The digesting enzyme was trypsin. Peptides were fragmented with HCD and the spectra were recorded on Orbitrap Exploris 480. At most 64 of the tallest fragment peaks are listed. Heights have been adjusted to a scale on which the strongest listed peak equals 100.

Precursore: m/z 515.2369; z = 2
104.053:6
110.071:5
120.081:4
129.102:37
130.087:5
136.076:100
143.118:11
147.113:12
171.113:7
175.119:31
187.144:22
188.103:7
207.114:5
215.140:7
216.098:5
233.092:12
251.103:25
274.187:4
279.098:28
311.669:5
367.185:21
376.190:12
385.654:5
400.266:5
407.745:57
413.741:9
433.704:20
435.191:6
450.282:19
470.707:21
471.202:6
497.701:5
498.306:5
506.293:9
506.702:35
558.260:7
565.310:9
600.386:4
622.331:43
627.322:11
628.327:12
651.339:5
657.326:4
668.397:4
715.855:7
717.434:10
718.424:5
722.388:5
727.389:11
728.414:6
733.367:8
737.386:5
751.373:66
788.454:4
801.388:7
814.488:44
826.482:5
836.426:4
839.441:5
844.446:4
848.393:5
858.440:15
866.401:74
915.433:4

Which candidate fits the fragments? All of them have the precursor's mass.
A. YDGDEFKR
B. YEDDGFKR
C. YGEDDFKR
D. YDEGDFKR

Answer: D (YDEGDFKR). Matched b and y ion counts: 7 for A, 6 for B, 5 for C and 10 for D.

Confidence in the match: near certain, 99%
Labelled peaks: 120.081 imm F, 136.076 imm Y, 175.119 y1, 251.103 a2, 279.098 b2, 311.669 y5 2+, 367.185 y6-H2O 2+, 376.190 y6 2+, 433.704 y7 2+, 450.282 y3, 565.310 y4, 622.331 y5, 733.367 y6-H2O, 751.373 y6, 848.393 y7-H2O, 866.401 y7